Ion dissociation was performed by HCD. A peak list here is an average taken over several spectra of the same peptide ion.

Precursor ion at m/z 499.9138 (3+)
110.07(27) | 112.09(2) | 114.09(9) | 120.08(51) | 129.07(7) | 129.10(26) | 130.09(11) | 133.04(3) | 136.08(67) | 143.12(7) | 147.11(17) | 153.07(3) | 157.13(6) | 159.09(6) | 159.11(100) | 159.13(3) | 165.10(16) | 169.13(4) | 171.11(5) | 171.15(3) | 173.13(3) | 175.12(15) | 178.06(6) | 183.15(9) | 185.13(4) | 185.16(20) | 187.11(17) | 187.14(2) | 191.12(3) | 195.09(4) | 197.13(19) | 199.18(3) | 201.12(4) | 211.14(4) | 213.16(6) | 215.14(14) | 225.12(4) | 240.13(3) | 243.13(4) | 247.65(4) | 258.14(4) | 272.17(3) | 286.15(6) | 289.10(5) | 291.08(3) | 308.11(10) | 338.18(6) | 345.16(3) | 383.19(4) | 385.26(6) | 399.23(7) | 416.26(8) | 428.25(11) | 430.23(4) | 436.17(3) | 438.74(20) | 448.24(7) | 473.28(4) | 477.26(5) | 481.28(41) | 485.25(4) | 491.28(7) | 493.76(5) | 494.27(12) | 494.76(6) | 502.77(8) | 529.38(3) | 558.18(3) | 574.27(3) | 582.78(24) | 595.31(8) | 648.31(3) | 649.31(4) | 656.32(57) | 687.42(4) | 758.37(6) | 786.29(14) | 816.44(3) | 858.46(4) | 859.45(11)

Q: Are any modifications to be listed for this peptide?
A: Yes. Modification list: carbamidomethylation on C4.

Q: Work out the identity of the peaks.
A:
175.12 → y1 +R
338.18 → y2 +Y
247.65 → y3++ +R
438.74 → y7++
502.77 → y8++ +Q
582.78 → y9++ +C[Carbamidomethyl]
656.32 → y10++ +F
187.11 → b2 +SV
477.26 → y3-NH3
649.31 → y5-NH3
858.46 → y7-H2O
859.45 → y7-NH3
430.23 → y7-NH3++
493.76 → y8-H2O++
574.27 → y9-NH3++
159.11 → a2
143.12 → int. LG-CO
171.11 → int. LG
183.15 → int. PL-CO
211.14 → int. PL
289.10 → int. C[Carbamidomethyl]Q
308.11 → int. FC[Carbamidomethyl]
383.19 → int. PLGD
436.17 → int. FC[Carbamidomethyl]Q
112.09 → immonium R-NH3
120.08 → immonium F
133.04 → immonium C(cam)
136.08 → immonium Y

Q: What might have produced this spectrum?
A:
1. SVFC[Carbamidomethyl]QPLGDRYR, 99%